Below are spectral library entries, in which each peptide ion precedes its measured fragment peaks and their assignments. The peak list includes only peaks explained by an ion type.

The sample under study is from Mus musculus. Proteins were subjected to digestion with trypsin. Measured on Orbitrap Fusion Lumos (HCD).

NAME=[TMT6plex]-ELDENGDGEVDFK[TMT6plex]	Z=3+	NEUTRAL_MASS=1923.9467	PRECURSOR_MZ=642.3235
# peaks
120.0807 | 111 "imm F"; 187.0712 | 154 "GE internal"; 230.1700 | 395 "tag ion"
331.2179 | 72 "a1"; 359.2128 | 282 "b1"; 376.2757 | 673 "y1"
444.3019 | 66 "a2"; 472.2968 | 249 "b2"; 523.3440 | 961 "y2"
587.3239 | 790 "b3"; 620.3607 | 71 "y3-18"; 638.3709 | 1000 "y3"
688.3712 | 88 "a4"; 716.3660 | 464 "b4"; 737.4391 | 359 "y4"
830.4089 | 185 "b5"; 887.4301 | 109 "b6"; 985.4341 | 109 "b7-17"
1002.4568 | 271 "b7"; 1003.4592 | 297 "b7 isotope"; 1042.4541 | 95 "b8-17"
1059.4785 | 221 "b8"; 1160.5243 | 100 "a9"; 1161.5283 | 135 "a9 isotope"
1188.5195 | 180 "b9"; 1189.5229 | 253 "b9 isotope"
END
Certainty: near certain